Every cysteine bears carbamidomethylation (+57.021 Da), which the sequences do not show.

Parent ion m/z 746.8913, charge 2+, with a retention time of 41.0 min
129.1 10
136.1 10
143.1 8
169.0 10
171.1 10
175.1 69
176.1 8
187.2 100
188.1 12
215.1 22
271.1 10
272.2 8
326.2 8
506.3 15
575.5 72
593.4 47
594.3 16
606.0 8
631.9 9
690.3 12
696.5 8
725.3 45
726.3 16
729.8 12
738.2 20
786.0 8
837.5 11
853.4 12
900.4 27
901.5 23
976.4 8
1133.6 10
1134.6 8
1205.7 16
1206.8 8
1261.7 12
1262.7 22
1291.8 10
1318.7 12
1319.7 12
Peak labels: 175.1 is y1 +R; 593.4 is y5; 837.5 is y7 +ED; 575.5 is y10 2+ +GVR; 696.5 is y12 2+ +IE; 215.1 is b2 +TI; 900.4 is b8; 1134.6 is b10 +YA; 1205.7 is b11 +A; 1318.7 is b12 +L; 271.1 is y2-NH3; 690.3 is y6-H2O; 976.4 is y8-NH3; 1261.7 is y11-NH3; 326.2 is b3-H2O; 187.2 is a2; 738.2 is prec-H2O 2+; 136.1 is Imm-Y; 594.3 is y5 isotope; 1206.8 is b11 isotope; 1319.7 is b12 isotope
Proposed sequence: TIEGVREDYAALR
Assignment confidence: 0.99
Other candidates: none in contention
PTMs: none
Share of listed intensity explained: 67%
Bonds covered: 8 of 12
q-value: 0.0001
From protein: Leucine--tRNA ligase (leuS, A0R7H5)
Taxon: Mycolicibacterium smegmatis
Observed mass: 1491.768 Da
Order not shown by the fragments: G4-R6, E7-D8, Y9-A10

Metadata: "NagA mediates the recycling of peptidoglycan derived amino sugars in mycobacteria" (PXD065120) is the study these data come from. The biological source of the sample is Mycolicibacterium smegmatis. Recorded for this sample: material: whole cells; medium: Middlebrook 7H9; time: mid-exponential phase (OD600 0.8); genotype: wild type. Digestion of the proteins employed trypsin. For these measurements the instrument was Orbitrap Fusion. Fragments were measured at unit resolution, so match them within 0.5 m/z.